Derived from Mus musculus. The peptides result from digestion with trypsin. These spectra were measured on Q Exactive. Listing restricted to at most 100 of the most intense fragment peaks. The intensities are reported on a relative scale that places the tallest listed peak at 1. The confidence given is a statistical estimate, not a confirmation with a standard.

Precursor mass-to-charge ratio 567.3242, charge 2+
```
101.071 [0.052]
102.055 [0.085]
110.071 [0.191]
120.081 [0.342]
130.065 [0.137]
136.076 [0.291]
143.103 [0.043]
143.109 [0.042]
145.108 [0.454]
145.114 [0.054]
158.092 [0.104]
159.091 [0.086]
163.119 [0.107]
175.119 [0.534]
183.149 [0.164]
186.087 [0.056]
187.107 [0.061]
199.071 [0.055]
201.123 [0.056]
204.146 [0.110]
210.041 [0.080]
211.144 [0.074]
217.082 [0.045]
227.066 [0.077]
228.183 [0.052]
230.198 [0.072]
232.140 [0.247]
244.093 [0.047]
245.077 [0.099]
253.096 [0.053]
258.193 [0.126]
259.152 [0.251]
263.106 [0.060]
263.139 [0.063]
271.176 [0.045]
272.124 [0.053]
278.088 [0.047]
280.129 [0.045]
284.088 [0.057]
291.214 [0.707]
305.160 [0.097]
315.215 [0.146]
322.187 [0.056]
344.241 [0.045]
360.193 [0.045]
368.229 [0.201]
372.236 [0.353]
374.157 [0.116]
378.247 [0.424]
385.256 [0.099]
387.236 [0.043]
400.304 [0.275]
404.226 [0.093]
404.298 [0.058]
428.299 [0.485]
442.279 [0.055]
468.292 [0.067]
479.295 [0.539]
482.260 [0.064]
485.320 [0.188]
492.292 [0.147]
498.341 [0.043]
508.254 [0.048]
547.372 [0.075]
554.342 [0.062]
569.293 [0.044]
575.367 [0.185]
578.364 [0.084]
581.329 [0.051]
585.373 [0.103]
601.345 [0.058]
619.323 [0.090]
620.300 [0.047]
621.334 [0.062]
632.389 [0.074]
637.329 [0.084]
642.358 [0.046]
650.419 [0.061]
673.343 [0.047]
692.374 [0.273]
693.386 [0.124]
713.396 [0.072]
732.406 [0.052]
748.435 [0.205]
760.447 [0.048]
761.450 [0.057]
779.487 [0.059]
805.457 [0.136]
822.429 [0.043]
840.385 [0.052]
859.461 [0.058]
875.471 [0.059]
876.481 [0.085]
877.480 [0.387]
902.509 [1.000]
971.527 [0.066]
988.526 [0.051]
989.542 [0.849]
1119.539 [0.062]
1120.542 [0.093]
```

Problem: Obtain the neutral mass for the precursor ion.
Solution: 1132.634 Da = 2 × (m/z − 1.00728).

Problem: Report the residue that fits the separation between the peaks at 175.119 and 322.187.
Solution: A gap of 147.068 fits phenylalanine (F), residue mass 147.068.

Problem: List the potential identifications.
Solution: {"(itraq4)-SPIAEAVFR": "near certain"}

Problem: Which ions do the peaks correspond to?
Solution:
102.055 → E immonium
120.081 → F immonium
145.108 → intact tag
158.092 → y1-NH3
175.119 → y1
204.146 → a1
232.140 → b1
272.124 → AEA internal
305.160 → y2-NH3
322.187 → y2
404.226 → y3-NH3
442.279 → b3
482.260 → PIAEA internal
492.292 → y4
581.329 → PIAEAV internal
621.334 → y5
642.358 → b5
692.374 → y6
713.396 → b6
805.457 → y7
902.509 → y8

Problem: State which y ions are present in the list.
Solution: y1, y2, y4, y5, y6, y7 and y8.

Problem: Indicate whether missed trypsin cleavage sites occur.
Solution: None present.

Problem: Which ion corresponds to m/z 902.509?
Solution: Identity of m/z 902.509: y8 - the last 8 residues (PIAEAVFR), charge 1+.